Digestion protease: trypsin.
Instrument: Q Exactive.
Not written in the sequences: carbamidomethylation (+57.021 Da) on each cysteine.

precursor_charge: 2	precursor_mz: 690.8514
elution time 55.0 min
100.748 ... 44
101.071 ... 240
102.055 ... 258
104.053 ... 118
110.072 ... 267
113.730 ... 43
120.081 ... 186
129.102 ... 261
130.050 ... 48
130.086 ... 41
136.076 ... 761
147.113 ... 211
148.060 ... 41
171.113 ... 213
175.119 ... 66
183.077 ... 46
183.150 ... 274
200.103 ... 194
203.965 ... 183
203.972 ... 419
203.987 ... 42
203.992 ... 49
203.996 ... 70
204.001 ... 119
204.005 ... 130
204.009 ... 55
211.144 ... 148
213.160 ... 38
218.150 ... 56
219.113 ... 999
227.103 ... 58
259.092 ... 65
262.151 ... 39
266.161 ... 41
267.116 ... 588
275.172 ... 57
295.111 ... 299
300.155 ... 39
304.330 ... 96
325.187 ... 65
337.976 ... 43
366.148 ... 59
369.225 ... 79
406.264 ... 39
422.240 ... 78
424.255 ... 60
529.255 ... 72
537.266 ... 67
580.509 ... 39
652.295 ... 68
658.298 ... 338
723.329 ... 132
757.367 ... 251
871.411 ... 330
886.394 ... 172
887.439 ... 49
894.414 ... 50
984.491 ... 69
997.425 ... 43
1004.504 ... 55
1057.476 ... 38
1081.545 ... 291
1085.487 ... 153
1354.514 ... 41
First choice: LGEPLNVECPPR (secure, 99%)
Mods: only the fixed ones; Calculated mass: 1379.6867 Da; Intensity explained: 21%; Cleavages seen: 9 of 11; Residues the ladder does not order: L1-G2
Fragment assignments:
100.748 ... 44 ?
101.071 ... 240 ?
102.055 ... 258 immonium E
104.053 ... 118 ?
110.072 ... 267 ?
113.730 ... 43 ?
120.081 ... 186 ?
129.102 ... 261 ?
130.050 ... 48 ?
130.086 ... 41 ?
136.076 ... 761 ?
147.113 ... 211 ?
148.060 ... 41 ?
171.113 ... 213 b2
175.119 ... 66 y1
183.077 ... 46 ?
183.150 ... 274 ?
200.103 ... 194 ?
203.965 ... 183 ?
203.972 ... 419 ?
203.987 ... 42 ?
203.992 ... 49 ?
203.996 ... 70 ?
204.001 ... 119 ?
204.005 ... 130 ?
204.009 ... 55 ?
211.144 ... 148 ?
213.160 ... 38 ?
218.150 ... 56 ?
219.113 ... 999 ?
227.103 ... 58 ?
259.092 ... 65 ?
262.151 ... 39 ?
266.161 ... 41 ?
267.116 ... 588 ?
275.172 ... 57 ?
295.111 ... 299 ?
300.155 ... 39 b3
304.330 ... 96 ?
325.187 ... 65 ?
337.976 ... 43 ?
366.148 ... 59 ?
369.225 ... 79 y3
406.264 ... 39 ?
422.240 ... 78 ?
424.255 ... 60 ?
529.255 ... 72 y4
537.266 ... 67 ?
580.509 ... 39 ?
652.295 ... 68 ?
658.298 ... 338 y5
723.329 ... 132 ?
757.367 ... 251 y6
871.411 ... 330 y7
886.394 ... 172 ?
887.439 ... 49 ?
894.414 ... 50 ?
984.491 ... 69 y8
997.425 ... 43 ?
1004.504 ... 55 ?
1057.476 ... 38 ?
1081.545 ... 291 y9
1085.487 ... 153 ?
1354.514 ... 41 ?